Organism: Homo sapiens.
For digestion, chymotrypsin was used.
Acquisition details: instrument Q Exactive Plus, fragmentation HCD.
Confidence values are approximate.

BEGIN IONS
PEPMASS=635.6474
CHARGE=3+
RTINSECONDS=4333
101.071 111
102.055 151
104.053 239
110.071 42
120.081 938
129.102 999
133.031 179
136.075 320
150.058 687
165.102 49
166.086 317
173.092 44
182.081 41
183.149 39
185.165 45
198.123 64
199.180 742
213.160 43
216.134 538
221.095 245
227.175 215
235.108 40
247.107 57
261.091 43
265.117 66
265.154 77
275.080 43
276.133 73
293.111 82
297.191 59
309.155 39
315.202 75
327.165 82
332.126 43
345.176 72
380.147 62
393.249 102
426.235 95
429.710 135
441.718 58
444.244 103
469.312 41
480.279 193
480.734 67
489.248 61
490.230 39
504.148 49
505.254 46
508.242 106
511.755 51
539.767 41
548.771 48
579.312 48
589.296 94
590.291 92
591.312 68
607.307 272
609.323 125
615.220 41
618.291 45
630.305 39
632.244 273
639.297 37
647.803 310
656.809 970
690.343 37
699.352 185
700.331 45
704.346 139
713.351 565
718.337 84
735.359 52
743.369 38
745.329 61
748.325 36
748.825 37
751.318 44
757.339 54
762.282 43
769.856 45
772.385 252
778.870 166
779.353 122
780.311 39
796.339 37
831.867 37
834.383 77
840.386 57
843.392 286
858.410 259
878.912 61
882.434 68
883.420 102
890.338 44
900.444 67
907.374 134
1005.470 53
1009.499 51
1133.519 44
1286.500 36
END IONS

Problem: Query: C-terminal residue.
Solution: Phenylalanine (F).

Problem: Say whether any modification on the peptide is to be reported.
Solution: Yes, report carbamidomethylation on C5.

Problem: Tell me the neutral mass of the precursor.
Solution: 1903.920 Da, from (m/z − 1.00728) × 3.

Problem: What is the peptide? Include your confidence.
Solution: LIKNC(cam)NDFQYESKVF
Probability: 99%
Other contenders: none

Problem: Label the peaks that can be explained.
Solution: Q immonium at 101.071; E immonium at 102.055; F immonium at 120.081; Y immonium at 136.075; y1 at 166.086; a2 at 199.180; b2 at 227.175; y2 at 265.154; internal SKV-H2O at 297.191; internal SKV at 315.202; internal ESK-H2O at 327.165; internal ESK at 345.176; internal YES at 380.147; y3 at 393.249; b7++ at 429.710; y7-H2O++ at 441.718; internal ESKV at 444.244; b4 at 469.312; y4 at 480.279; internal NC(cam)ND at 504.148; internal YESK at 508.242; y5-H2O at 591.312; y5 at 609.323; b12-NH3++ at 748.325; b12-NH3++ isotope at 748.825; y6 at 772.385; b7 at 858.410; y7-H2O at 882.434; y7-NH3 at 883.420; y7 at 900.444